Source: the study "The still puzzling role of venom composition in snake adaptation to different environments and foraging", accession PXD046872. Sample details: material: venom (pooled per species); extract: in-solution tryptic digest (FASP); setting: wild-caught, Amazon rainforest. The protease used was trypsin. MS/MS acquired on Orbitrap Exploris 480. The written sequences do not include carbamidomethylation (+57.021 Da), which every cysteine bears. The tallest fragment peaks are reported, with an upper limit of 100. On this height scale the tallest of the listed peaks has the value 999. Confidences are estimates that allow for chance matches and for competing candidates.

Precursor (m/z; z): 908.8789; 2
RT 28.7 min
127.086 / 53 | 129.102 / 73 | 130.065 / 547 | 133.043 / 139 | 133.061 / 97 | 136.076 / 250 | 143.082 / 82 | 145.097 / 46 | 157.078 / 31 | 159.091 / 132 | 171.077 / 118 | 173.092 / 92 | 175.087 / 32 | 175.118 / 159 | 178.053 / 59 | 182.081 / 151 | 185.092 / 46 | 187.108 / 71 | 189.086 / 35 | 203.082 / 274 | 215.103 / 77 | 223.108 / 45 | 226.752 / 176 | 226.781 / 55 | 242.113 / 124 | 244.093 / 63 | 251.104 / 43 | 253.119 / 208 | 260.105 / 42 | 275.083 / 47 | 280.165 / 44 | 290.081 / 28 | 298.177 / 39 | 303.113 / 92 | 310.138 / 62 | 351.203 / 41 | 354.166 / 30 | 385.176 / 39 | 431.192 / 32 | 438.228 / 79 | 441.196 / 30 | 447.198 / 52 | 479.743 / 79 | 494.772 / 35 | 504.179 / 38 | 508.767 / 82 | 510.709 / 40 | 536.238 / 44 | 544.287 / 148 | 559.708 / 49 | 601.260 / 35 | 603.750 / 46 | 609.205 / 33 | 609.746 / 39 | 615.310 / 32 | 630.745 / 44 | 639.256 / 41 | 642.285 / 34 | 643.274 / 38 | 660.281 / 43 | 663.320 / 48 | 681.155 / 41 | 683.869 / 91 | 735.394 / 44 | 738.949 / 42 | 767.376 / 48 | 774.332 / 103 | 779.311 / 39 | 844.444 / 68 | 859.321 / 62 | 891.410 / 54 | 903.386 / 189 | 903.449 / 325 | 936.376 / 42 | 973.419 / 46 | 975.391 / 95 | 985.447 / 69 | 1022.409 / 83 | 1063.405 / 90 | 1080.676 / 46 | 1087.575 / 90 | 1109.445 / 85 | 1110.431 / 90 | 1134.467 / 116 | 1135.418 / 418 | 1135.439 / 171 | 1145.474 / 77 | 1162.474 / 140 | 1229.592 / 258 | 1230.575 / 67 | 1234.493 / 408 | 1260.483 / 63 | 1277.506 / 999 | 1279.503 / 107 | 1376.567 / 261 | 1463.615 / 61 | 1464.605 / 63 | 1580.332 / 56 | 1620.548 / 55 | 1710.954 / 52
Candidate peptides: {"(carb)-VCNSNRECVDVSTAY": "90%"}
Modifications: carbamylation on the N-terminus
Formula: C71H113N23O29S2
Precursor error: -4.6 ppm
Backbone bonds with an ion: 11 of 14
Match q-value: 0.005
Measured neutral mass: 1815.743 Da
Matched peaks: 133.043 [Imm-C(cam)], 136.076 [Imm-Y], 143.082 [b_1], 182.081 [y_1], 253.119 [y_2], 303.113 [b_2], 354.166 [y_3], 441.196 [y_4], 504.179 [internal-ECVD], 630.745 [b_10-NH3²⁺], 639.256 [b_10²⁺], 774.332 [b_6], 903.386 [b_7], 1063.405 [b_8], 1162.474 [b_9], 1260.483 [b_10-NH3], 1277.506 [b_10], 1376.567 [b_11], 1463.615 [b_12]